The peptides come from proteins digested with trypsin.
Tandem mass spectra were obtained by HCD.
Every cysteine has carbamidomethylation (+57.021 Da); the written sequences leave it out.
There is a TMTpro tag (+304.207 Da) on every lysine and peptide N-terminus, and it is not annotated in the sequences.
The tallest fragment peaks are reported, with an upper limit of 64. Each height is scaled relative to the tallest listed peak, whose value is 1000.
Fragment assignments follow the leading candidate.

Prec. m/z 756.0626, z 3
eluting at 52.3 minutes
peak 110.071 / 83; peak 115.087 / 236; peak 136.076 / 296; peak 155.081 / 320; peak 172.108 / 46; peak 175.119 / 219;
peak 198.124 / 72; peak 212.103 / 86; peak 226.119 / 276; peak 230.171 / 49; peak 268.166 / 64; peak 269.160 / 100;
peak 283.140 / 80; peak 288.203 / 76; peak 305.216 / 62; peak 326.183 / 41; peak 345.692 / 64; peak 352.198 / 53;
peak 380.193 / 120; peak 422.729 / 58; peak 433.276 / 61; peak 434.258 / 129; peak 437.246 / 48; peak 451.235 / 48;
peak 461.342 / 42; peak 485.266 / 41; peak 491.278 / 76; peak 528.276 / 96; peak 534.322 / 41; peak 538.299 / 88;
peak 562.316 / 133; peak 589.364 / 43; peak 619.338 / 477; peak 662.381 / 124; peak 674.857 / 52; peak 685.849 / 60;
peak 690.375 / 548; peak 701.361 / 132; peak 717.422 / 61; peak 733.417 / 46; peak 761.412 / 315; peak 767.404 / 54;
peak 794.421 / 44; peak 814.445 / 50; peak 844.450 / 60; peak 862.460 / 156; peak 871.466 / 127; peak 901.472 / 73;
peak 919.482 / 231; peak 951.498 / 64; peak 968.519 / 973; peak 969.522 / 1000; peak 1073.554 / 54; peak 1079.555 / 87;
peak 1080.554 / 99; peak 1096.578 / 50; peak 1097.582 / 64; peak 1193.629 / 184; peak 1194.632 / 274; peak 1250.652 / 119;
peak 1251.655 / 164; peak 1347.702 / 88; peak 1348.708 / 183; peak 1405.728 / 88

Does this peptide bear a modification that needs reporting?
The answer is no.

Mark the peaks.
175.119 (y_1), 288.203 (y_2), 538.299 (y_4), 701.361 (y_5), 814.445 (y_6), 871.466 (y_7), 968.519 (y_8), 1096.578 (y_9), 1193.629 (y_10), 1250.652 (y_11), 1347.702 (y_12), 434.258 (b_1), 491.278 (b_2), 562.316 (b_3), 619.338 (b_4), 690.375 (b_5), 761.412 (b_6), 862.460 (b_7), 919.482 (b_8), 1073.554 (b_10), 951.498 (y_8-NH3), 1079.555 (y_9-NH3), 844.450 (b_7-H2O), 901.472 (b_8-H2O), 534.322 (a_3), 662.381 (a_5), 733.417 (a_6), 155.081 (int. GP), 198.124 (int. PQ-CO), 212.103 (int. GPG), 226.119 (int. PQ), 268.166 (int. PGL), 283.140 (int. GPQ), 380.193 (int. PGPQ), 136.076 (Y immonium), 305.216 (cleaved tag), 969.522 (y_8 13C), 1080.554 (y_9-NH3 13C), 1097.582 (y_9 13C), 1251.655 (y_11 13C)

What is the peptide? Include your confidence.
1. EGAGAATGPGPQPGLYSYIR (prob. 99%)

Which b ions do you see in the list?
b1, b2, b3, b4, b5, b6, b7, b8 and b10.

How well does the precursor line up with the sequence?
The theoretical m/z is 756.0644, which gives an error of -2.4 ppm.

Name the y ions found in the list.
y1, y2, y4, y5, y6, y7, y8, y9, y10, y11 and y12.